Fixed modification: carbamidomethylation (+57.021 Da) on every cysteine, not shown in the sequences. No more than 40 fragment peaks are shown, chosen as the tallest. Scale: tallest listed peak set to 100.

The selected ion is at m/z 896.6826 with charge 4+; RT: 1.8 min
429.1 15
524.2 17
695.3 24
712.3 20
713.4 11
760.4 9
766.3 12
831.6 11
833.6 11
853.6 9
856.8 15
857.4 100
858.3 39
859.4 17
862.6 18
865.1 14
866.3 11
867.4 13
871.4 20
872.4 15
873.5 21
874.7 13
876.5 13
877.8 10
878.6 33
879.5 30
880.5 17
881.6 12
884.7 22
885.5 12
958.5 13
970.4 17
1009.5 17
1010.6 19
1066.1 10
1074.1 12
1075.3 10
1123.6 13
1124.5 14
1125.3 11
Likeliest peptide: unidentified
Precursor neutral mass: 3582.701 Da

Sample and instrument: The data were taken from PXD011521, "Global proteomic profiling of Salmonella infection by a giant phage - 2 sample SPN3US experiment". Cleaved with trypsin. Instrument used: LTQ Orbitrap Velos. Fragment tolerance: 0.5 m/z.